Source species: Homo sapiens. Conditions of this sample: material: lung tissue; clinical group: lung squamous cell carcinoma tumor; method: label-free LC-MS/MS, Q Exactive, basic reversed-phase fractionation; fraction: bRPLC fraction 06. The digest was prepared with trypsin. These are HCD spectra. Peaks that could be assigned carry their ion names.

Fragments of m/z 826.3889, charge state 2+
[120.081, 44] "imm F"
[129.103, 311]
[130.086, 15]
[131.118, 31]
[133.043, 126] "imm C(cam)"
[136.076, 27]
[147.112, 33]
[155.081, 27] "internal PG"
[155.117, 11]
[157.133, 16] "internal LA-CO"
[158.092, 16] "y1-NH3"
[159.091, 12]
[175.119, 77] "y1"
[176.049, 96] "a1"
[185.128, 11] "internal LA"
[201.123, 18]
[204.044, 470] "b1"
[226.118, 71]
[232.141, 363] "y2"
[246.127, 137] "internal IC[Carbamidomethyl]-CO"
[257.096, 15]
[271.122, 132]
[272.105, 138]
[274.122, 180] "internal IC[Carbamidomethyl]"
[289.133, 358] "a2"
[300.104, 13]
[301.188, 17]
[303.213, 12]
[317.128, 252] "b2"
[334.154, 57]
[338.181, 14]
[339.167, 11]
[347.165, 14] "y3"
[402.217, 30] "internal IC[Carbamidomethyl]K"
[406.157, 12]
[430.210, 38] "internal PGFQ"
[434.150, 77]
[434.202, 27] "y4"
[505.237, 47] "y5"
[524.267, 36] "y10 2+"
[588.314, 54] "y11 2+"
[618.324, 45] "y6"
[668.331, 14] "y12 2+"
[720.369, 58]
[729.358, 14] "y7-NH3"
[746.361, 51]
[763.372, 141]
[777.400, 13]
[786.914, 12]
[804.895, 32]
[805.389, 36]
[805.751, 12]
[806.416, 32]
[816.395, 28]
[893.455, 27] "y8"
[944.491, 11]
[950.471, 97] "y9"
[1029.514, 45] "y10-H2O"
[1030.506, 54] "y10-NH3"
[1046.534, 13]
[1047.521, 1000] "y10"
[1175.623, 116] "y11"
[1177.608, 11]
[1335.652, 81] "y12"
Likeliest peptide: [Carbamyl]-C[Carbamidomethyl]IC[Carbamidomethyl]KPGFQLASDGR
Probability: 99%
Explained intensity: 73%
Protein match: Fibrillin-1 (FBN1, P35555)
Residues: 596-609
Precursor neutral mass: 1650.763 Da